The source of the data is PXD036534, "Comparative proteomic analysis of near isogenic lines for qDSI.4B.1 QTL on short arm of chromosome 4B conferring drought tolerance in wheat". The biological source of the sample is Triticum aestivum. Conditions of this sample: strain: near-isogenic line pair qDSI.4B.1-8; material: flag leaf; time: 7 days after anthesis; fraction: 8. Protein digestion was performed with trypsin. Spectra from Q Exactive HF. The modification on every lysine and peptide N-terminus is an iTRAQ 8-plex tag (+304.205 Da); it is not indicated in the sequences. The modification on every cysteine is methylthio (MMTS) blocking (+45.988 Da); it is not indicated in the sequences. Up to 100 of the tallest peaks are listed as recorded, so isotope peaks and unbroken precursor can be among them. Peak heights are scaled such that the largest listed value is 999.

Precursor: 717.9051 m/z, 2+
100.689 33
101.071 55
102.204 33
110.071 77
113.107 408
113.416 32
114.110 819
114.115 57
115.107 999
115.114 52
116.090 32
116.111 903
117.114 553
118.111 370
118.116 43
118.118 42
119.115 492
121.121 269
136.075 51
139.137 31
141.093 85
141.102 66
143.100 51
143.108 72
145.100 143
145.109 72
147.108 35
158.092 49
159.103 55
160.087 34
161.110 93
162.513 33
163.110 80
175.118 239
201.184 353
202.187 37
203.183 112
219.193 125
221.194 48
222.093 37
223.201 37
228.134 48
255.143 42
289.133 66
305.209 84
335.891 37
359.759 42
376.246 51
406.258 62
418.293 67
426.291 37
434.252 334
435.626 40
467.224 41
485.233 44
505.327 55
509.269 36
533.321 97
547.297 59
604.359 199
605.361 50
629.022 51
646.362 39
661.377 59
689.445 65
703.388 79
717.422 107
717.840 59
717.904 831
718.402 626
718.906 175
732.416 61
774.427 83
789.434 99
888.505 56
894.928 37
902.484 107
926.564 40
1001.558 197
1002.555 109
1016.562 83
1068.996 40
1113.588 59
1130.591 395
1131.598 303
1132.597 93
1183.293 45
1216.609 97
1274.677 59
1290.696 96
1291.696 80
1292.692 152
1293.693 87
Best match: EVQAGVQIMR (99%)
Elemental formula: C54[13C]7H107N18[15N]O18S | Theoretical neutral mass: 1433.7967 Da | Mass error: -0.8 ppm | Backbone bonds with an ion: 8 of 9 | Order not shown by the fragments: I8-M9
Interpreted peaks:
175.12 y1
547.30 y4
646.36 y5
703.39 y6
774.43 y7
902.48 y8
1001.56 y9
434.25 b1
533.32 b2
661.38 b3
732.42 b4
789.43 b5
888.51 b6
1016.56 b7
158.09 y1-NH3
289.13 y2-NH3
406.26 a1
505.33 a2
717.90 prec++
228.13 int AGV
101.07 immonium Q
305.21 intact tag
113.11 reporter ion
114.11 reporter ion
114.12 reporter ion
115.11 reporter ion
115.11 reporter ion
116.11 reporter ion
117.11 reporter ion
118.11 reporter ion
118.12 reporter ion
118.12 reporter ion
119.12 reporter ion
121.12 reporter ion
718.40 prec++ M+1
718.91 prec++ M+2
1002.56 y9 M+1